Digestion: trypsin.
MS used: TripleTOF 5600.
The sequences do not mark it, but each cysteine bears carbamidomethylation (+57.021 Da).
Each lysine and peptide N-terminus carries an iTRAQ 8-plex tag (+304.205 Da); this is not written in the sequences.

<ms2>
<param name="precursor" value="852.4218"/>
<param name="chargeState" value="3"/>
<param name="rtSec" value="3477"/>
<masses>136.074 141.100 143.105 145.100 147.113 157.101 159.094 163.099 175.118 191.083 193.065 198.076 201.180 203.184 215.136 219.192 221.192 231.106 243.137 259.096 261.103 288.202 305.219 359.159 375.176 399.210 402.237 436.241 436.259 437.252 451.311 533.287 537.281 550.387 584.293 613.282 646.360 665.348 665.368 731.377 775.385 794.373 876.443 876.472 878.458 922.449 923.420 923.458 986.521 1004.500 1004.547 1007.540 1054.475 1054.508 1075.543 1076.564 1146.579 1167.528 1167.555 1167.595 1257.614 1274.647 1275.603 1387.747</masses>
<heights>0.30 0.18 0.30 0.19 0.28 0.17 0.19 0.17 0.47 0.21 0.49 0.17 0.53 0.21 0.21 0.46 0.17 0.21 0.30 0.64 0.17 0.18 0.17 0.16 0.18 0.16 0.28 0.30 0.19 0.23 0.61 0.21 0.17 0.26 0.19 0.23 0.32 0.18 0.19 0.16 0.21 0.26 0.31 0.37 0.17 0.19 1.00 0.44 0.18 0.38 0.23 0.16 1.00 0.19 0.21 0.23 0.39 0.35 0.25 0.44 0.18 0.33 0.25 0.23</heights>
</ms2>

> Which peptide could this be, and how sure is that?
MTQEEMLLEAAQTEIMNLR
Confidence in the match: secure, 99%

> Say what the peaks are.
175.118 [y1 +R] | 288.202 [y2 +L] | 402.237 [y3 +N] | 533.287 [y4 +M] | 646.360 [y5 +I] | 876.472 [y7 +TE] | 1004.500 [y8 +Q] | 1075.543 [y9 +A] | 1146.579 [y10 +A] | 1275.603 [y11 +E] | 436.259 [b1 +M] | 665.368 [b3 +TQ] | 923.458 [b5 +EE] | 1054.475 [b6 +M] | 1167.555 [b7 +L] | 986.521 [y8-H2O] | 1257.614 [y11-H2O]

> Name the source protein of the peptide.
Vps72/YL1 C-terminal domain-containing protein (Ahy_B03g061981, A0A444ZSY7), residues 288 to 306; number of other genes with the same peptide: 1.

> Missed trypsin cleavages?
Zero.

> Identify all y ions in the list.
y1, y2, y3, y4, y5, y7, y8, y9, y10 and y11.